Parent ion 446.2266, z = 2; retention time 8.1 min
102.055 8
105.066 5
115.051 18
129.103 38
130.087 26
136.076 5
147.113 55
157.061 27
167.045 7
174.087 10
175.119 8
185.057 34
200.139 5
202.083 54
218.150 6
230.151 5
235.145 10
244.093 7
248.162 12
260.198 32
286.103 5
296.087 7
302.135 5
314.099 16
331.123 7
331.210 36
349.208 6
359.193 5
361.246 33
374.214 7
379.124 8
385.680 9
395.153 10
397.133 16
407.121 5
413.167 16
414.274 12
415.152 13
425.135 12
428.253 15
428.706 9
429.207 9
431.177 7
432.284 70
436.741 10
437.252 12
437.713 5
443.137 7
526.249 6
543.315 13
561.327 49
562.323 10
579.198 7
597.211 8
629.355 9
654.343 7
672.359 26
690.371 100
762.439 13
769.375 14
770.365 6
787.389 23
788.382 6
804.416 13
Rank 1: SNEEATIK, probability 99%
Molecular formula: C36H62N10O16
Calculated monoisotopic mass: 890.4345 Da
Precursor mass error: +4.6 ppm
Explained intensity: 61%
Bond coverage: 7 of 7
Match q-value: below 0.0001
Organism: Nitratidesulfovibrio vulgaris
Order not shown by the fragments: none
Fragment annotation:
102.055: E immonium
129.103: y1-H2O
130.087: y1-NH3
147.113: y1
174.087: a2
185.057: b2-NH3
202.083: b2
244.093: internal NE
260.198: y2
302.135: internal EAT
314.099: b3-NH3
331.123: b3
361.246: y3
414.274: y4-H2O
431.177: internal EEAT
432.284: y4
437.713: prec-NH3++
543.315: y5-H2O
561.327: y5
672.359: y6-H2O
690.371: y6
787.389: y7-NH3
804.416: y7

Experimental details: The study's record names Nitratidesulfovibrio vulgaris str. Hildenborough and Methanococcus maripaludis S2. Digestion protease: trypsin. Spectra from Orbitrap Exploris 480, fragmentation method HCD.